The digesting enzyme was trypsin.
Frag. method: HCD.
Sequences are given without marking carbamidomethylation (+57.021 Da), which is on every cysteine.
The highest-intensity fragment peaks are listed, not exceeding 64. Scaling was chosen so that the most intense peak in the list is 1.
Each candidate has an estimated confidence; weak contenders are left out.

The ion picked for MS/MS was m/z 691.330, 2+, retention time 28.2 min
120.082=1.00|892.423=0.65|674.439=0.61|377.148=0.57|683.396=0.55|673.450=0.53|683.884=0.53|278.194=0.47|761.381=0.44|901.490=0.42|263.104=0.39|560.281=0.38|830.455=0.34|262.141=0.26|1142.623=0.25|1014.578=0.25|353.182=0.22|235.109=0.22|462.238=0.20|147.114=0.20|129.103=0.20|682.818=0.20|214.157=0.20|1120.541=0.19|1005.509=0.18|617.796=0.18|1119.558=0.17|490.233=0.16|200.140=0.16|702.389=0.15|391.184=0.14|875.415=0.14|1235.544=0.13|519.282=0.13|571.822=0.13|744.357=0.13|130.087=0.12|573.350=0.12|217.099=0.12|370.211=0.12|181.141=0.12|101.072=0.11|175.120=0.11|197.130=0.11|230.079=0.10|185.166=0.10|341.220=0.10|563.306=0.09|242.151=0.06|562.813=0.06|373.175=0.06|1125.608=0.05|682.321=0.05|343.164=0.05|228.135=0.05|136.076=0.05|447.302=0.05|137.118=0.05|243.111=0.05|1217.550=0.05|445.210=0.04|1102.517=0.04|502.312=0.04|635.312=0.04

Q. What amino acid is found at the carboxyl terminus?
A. Lysine, K.

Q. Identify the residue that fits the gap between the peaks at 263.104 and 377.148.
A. The gap comes to 114.044. The residue that fits is asparagine (N), residue mass 114.043.

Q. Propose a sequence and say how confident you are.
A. FDNLMNQKEDK
Posterior probability: 99%

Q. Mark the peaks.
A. y1 147.114, y2 262.141, y3 391.184, y4 519.282, y6 761.381, y7 892.423, y8 1005.509, y9 1119.558, y9++ 560.281, y10++ 617.796, b2 263.104, b3 377.148, b4 490.233, b10 1235.544, y1-H2O 129.103, y1-NH3 130.087, y3-H2O 373.175, y6-NH3 744.357, y10-NH3 1217.550, b9-H2O 1102.517, a2 235.109, a4 462.238, precursor-H2O++ 682.321, precursor-NH3++ 682.818, NL-CO internal 200.140, NL internal 228.135, DN internal 230.079, NQ internal 243.111, DNL internal 343.164, immonium Q 101.072, immonium F 120.082